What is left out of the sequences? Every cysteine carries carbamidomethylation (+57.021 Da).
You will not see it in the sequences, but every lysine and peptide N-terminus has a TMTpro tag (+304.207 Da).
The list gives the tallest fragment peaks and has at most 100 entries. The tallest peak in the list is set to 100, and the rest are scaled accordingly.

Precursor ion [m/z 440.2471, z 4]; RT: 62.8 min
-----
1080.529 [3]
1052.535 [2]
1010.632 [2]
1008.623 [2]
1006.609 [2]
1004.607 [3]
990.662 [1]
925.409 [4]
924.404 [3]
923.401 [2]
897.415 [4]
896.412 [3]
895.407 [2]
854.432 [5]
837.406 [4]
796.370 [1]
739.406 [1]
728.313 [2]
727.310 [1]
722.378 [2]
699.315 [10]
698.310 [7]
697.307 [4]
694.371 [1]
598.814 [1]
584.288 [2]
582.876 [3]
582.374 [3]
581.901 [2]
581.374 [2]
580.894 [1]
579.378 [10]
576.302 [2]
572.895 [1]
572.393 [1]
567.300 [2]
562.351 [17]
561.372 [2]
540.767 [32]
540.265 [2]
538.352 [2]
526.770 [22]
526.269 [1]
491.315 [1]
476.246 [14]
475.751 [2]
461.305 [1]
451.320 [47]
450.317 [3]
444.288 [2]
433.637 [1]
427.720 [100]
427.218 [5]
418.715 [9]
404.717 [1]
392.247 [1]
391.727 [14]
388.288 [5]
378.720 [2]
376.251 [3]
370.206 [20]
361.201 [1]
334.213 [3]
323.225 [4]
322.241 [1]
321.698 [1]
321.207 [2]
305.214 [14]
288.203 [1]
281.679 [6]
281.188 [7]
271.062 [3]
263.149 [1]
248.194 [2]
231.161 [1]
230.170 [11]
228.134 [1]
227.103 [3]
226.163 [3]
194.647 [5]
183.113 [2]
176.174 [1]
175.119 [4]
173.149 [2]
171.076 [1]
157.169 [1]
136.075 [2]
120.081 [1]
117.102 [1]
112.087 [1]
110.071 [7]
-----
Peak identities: 451.320 (y1), 226.163 (y1^2), 579.378 (y2), 231.161 (b1^2), 739.406 (b3), 370.206 (b3^2), 854.432 (b4), 427.720 (b4^2), 476.246 (b5^2), 1080.529 (b6), 540.767 (b6^2), 562.351 (y2-17), 281.679 (y2-17^2), 722.378 (b3-17), 361.201 (b3-18^2), 837.406 (b4-17), 418.715 (b4-18^2), 1052.535 (a6), 227.103 (internal-PE), 228.134 (internal-VQ), 112.087 (Imm-R-17), 136.075 (Imm-Y), 305.214 (intact tag)
Best match: RYDDPEVQK, 0.99
Mods: only the fixed ones
Molecular formula: C65[13C]14H126N16[15N]4O24
Theoretical neutral mass: 1756.9605 Da
Share of listed intensity explained: 59%
Backbone bonds with an ion: 7 of 8
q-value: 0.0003
Organism: Homo sapiens
Precursor neutral mass: 1756.959 Da

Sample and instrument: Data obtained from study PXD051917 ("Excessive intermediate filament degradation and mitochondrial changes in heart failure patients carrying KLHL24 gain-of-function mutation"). The biological material was derived from Homo sapiens. For digestion, trypsin was used. Measured on Orbitrap Exploris 480 (HCD).